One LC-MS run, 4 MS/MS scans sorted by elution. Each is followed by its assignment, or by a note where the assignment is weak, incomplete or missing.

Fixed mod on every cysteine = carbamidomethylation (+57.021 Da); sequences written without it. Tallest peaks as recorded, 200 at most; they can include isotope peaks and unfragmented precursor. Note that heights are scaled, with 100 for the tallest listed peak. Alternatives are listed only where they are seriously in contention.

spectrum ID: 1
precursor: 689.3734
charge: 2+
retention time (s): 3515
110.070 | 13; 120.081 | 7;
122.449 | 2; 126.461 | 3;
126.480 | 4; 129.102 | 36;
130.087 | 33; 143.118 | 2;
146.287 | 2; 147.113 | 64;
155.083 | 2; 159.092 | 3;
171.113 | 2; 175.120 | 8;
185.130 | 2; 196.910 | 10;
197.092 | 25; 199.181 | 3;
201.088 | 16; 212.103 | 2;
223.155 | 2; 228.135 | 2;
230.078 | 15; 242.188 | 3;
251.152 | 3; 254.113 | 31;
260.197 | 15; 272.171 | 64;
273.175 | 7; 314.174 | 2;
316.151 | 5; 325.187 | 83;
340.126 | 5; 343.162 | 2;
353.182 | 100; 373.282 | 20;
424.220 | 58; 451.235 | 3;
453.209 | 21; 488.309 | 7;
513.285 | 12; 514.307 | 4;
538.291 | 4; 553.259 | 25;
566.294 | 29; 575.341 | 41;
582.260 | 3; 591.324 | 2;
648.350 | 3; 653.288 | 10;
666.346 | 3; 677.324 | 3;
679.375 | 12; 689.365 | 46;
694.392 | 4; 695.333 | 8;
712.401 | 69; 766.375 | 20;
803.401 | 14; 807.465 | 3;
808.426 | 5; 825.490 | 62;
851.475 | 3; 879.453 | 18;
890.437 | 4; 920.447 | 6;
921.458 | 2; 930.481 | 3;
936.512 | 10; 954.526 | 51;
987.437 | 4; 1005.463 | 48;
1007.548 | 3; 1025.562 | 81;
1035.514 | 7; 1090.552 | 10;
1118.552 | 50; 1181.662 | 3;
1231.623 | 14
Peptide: VN(-nh3)GVAELHSDLIK, probability 60%
Identified fragments:
immonium H: 110.070
y1-18: 129.102
y1-17: 130.087
internal VA-28: 143.118
y1: 147.113
internal VA: 171.113
b2: 197.092
internal AE: 201.088
internal LH-28: 223.155
internal GVA: 228.135
y2-18: 242.188
internal LH: 251.152
b3: 254.113
y2: 260.197
internal SDL: 316.151
a4: 325.187
internal HSD: 340.126
b4: 353.182
y3: 373.282
b5: 424.220
internal LHSD: 453.209
y4: 488.309
y9^2+: 513.285
b6: 553.259
y5: 575.341
y11^2+: 591.324
b7: 666.346
y6-18: 694.392
y6: 712.401
b8: 803.401
y7-18: 807.465
y7: 825.490
b9: 890.437
y8-18: 936.512
y8: 954.526
b10: 1005.463
y9-18: 1007.548
y9: 1025.562
a11: 1090.552
b11: 1118.552
y11: 1181.662
b12: 1231.623

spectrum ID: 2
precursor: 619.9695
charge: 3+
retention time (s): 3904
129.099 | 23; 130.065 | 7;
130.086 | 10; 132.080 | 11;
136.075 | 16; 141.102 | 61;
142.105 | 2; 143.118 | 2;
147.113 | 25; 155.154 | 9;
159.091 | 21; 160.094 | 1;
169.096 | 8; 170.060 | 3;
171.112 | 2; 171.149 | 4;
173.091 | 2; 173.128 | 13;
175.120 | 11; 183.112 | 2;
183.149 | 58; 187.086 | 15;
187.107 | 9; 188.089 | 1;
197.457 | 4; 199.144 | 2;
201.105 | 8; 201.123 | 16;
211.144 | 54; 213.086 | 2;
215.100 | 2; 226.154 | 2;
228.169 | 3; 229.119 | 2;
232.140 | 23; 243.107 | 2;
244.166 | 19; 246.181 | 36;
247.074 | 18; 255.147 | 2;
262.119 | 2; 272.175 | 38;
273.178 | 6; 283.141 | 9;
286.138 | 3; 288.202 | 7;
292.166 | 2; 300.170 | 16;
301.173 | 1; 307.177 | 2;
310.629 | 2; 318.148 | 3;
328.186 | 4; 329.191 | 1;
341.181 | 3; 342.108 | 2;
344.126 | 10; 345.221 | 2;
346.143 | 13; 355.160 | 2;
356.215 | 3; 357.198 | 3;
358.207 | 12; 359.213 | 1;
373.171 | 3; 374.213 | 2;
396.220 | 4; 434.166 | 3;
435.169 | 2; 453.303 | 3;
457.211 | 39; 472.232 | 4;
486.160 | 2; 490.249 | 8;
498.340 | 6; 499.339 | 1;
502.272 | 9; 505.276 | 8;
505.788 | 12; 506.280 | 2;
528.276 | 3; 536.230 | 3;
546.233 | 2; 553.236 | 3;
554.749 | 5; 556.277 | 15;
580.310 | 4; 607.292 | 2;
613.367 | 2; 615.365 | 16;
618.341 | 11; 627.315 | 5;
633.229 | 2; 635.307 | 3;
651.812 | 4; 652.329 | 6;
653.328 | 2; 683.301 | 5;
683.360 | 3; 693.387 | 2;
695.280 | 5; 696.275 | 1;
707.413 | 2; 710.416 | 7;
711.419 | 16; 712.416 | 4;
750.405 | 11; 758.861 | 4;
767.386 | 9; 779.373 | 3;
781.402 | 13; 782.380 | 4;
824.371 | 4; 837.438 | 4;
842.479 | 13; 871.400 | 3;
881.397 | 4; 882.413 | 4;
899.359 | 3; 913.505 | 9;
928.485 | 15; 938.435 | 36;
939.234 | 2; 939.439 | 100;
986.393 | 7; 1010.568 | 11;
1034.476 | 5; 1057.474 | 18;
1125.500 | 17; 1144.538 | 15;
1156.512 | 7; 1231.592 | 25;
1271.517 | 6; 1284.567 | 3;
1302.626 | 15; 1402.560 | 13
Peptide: (+26)-IAMDVASSEFYKEDVK, probability 90%
Theoretical neutral mass: 1856.8866 Da | Backbone bonds with an ion: 12 of 15 | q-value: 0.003 | Order taken from the database: I1-A2, S8-E9, E13-D14
Identified fragments:
y1-17: 130.086
immonium Y: 136.075
y1: 147.113
a2: 183.149
b2: 211.144
y2-18: 228.169
y2: 246.181
internal DVA: 286.138
internal MDV: 346.143
internal KED-18: 355.160
internal KED: 373.171
b4: 457.211
y4-18: 472.232
y4: 490.249
internal YKED: 536.230
b5: 556.277
y10-18^2+: 607.292
y5: 618.341
b6: 627.315
y11^2+: 651.812
y13^2+: 758.861
y6: 781.402
y14^2+: 824.371
y7: 928.485
y9: 1144.538
y10: 1231.592
y11: 1302.626

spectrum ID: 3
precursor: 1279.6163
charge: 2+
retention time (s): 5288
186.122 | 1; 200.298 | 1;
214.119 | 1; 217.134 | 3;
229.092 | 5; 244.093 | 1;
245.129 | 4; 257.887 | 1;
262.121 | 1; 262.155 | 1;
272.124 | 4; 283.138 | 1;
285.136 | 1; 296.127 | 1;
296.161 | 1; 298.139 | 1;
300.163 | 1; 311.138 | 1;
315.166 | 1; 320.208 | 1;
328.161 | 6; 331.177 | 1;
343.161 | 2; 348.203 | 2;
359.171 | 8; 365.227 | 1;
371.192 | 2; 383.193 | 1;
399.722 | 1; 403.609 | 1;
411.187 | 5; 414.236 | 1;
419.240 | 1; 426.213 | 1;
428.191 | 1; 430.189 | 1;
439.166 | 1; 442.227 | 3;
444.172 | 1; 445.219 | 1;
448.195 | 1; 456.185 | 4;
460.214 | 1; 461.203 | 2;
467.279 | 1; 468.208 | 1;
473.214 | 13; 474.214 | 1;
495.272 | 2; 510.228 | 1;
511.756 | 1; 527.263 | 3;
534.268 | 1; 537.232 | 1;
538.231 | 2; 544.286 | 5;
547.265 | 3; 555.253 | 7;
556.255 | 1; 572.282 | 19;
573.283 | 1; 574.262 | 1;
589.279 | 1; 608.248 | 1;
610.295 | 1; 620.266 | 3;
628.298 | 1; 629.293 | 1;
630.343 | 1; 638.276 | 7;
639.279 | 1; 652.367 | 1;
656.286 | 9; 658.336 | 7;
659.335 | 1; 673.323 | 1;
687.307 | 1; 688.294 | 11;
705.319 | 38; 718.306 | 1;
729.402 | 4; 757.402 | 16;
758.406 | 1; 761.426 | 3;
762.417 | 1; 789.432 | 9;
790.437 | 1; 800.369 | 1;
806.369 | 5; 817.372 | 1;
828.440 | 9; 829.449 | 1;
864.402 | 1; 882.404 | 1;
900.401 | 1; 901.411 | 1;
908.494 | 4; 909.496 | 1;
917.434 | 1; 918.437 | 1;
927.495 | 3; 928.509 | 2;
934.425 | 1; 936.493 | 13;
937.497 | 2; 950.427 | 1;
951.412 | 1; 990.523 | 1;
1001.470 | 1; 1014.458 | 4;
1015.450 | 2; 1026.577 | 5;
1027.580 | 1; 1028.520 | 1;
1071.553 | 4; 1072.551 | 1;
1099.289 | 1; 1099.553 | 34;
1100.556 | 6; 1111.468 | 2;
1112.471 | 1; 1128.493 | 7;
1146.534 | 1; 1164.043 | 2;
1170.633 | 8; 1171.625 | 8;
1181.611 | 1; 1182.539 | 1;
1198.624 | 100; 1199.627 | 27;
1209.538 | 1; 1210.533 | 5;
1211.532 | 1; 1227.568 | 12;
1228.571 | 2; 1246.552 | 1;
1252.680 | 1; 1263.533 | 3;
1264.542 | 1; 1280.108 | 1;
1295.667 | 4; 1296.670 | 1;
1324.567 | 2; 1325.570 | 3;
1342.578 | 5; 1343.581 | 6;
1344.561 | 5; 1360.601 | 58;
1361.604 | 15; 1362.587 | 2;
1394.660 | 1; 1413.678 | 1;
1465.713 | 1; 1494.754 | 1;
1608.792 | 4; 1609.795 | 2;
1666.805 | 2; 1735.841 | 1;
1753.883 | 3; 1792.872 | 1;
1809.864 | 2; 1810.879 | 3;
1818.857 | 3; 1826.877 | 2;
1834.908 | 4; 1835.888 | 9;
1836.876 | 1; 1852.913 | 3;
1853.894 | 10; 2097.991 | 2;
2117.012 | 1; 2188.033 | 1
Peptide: GDVVAPLHFYVPPTDGSTPFNNVD, probability 99%
Formula: C117H168N28O37 | Theoretical neutral mass: 2557.2125 Da | Backbone bonds with an ion: 13 of 23 | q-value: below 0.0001 | Order taken from the database: G1-V3, P6-L7, P13-D15, G16-S17, P19-F20, N21-D24
Identified fragments:
internal NV-28: 186.122
internal NV: 214.119
internal PF-28: 217.134
internal NN: 229.092
internal PF: 245.129
b3: 272.124
internal HF: 285.136
internal PPT: 296.161
internal FY: 311.138
internal NNV: 328.161
internal GSTP: 343.161
internal PLH: 348.203
internal PFN: 359.171
b4: 371.192
internal PPTD: 411.187
a5: 414.236
internal APLH: 419.240
b5: 442.227
y4-17: 444.172
internal HFY: 448.195
y4: 461.203
internal PPTDG: 468.208
internal PFNN: 473.214
internal PFNN isotope: 474.214
internal PLHF: 495.272
internal HFYV: 547.265
internal PFNNV: 572.282
internal PFNNV isotope: 573.283
b7: 652.367
internal PLHFY: 658.336
internal PLHFY isotope: 659.335
y6-18: 687.307
y6-17: 688.294
y6: 705.319
internal PLHFYV: 757.402
internal PLHFYV isotope: 758.406
a8: 761.426
b8: 789.432
b8 isotope: 790.437
y7: 806.369
a9: 908.494
a9 isotope: 909.496
b9: 936.493
b9 isotope: 937.497
y9: 950.427
y18-18^2+: 1001.470
a10: 1071.553
a10 isotope: 1072.551
b10: 1099.553
b10 isotope: 1100.556
a11: 1170.633
b11: 1198.624
b11 isotope: 1199.627
y12: 1263.533
y12 isotope: 1264.542
b12: 1295.667
b12 isotope: 1296.670
y13-18: 1342.578
y13-17: 1343.581
y13: 1360.601
y13 isotope: 1361.604
b15: 1608.792
b15 isotope: 1609.795
b18-18: 1835.888
b18-18 isotope: 1836.876
b18: 1853.894
b20: 2097.991
y19: 2117.012
y20: 2188.033

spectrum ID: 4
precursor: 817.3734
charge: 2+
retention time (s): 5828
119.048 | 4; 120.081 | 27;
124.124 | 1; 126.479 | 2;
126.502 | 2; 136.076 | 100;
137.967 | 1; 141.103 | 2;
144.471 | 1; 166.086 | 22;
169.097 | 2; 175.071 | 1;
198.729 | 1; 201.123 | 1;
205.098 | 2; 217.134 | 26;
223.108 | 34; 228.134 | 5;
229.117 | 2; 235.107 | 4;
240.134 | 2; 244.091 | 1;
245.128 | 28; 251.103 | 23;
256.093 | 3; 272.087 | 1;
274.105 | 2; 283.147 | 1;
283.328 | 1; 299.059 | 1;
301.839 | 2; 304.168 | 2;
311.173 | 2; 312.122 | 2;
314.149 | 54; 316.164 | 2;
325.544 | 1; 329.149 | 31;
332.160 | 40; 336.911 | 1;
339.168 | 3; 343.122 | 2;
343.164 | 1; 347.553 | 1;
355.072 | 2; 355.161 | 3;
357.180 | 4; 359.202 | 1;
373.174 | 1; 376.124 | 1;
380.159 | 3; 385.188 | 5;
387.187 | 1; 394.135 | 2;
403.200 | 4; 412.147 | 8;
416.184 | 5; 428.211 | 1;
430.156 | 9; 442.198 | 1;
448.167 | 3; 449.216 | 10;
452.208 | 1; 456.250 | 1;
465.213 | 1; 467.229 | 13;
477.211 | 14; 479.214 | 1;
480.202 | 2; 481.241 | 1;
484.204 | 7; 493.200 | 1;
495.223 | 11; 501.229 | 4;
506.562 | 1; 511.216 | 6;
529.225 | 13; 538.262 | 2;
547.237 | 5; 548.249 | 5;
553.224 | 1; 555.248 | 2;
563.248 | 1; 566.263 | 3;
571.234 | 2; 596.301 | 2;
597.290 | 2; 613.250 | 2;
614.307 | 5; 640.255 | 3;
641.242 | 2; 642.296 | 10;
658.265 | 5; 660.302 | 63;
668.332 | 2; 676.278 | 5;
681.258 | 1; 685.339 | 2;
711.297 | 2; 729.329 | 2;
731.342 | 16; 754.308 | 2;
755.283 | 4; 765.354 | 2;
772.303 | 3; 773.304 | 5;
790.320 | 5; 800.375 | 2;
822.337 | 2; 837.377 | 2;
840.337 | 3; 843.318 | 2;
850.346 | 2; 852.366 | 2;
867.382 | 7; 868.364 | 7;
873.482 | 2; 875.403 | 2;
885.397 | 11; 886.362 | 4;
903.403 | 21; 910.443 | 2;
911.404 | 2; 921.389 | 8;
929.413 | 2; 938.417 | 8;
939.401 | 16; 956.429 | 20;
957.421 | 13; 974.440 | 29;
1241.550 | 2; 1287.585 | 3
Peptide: SSDGTVENLAPFSYF, probability 99%
Formula: C74H104N16O26 | Theoretical neutral mass: 1632.7308 Da | Backbone bonds with an ion: 11 of 14 | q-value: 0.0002 | Order taken from the database: D3-T5
Identified fragments:
immonium F: 120.081
immonium Y: 136.076
internal AP-28: 141.103
y1: 166.086
internal AP: 169.097
b2: 175.071
internal TV: 201.123
internal PF-28: 217.134
internal SY-28: 223.108
internal NL: 228.134
internal VE: 229.117
internal FS: 235.107
internal EN: 244.091
internal PF: 245.128
internal SY: 251.103
internal DGT-18: 256.093
b3-18: 272.087
internal DGT: 274.105
internal PFS-18: 314.149
internal APF: 316.164
y2: 329.149
internal PFS: 332.160
internal ENL-18: 339.168
internal VEN: 343.164
internal ENL: 357.180
internal DGTV: 373.174
internal GTVE: 387.187
internal APFS: 403.200
y3: 416.184
internal ENLA: 428.211
b5-18: 430.156
b5: 448.167
internal PFSY: 495.223
b6-18: 529.225
b6: 547.237
y4: 563.248
y5-18: 642.296
b7-18: 658.265
y5: 660.302
b7: 676.278
y6: 731.342
b8-18: 772.303
b8-17: 773.304
b8: 790.320
b9-18: 885.397
b9: 903.403
b10-18: 956.429
b10: 974.440
b13-18: 1287.585

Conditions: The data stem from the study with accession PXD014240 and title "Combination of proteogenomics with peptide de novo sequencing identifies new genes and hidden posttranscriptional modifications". Species: Sordaria macrospora. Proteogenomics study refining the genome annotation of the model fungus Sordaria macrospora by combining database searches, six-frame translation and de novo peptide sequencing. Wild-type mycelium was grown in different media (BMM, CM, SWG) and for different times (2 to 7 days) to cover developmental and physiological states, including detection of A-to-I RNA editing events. Mycelium ground in liquid nitrogen, buffer extraction, ethanol precipitation, trypsin or GluC digestion; fractionated peptides on Ultimate 3000 nanoLC with Q Exactive HF, or unfractionated on Orbitrap Fusion Lumos for label-free quantification and PRM; PEAKS searches. Conditions of this sample: strain: R19027 (wild type); genotype: wild type; genome: PRJNA391581; material: mycelium; time: 7 days; medium: BMM liquid medium; method: trypsin digestion, pH 8. Protein cleavage by trypsin.